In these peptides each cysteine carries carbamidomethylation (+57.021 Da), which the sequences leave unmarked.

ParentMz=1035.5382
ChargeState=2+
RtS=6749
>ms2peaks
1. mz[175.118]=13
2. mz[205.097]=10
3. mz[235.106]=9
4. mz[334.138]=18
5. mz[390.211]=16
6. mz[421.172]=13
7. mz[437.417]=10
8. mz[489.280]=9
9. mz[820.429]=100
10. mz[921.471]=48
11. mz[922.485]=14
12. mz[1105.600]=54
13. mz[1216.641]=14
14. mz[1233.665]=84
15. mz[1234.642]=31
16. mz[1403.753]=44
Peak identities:
175.12 → y1
390.21 → y3
489.28 → y4
820.43 → y7
921.47 → y8
1105.60 → y10
1233.67 → y11
1403.75 → y13
1216.64 → y11-NH3
205.10 → internal-FG
235.11 → internal-SF
334.14 → internal-FGE
421.17 → internal-SFGE
Leading candidate: VSFGEFGIQALTPAYVTNR (prob. 90%)
PTMs: none; Formula: C95H144N24O28; Monoisotopic mass: 2069.0582 Da; Explained intensity: 89%; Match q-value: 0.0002; Precursor neutral mass: 2069.062 Da

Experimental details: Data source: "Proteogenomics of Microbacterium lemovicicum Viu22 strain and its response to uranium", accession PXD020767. Sampled organism(s): Microbacterium sp. LEw-1055. Digestion enzyme: trypsin. Analysis was carried out on Q Exactive HF.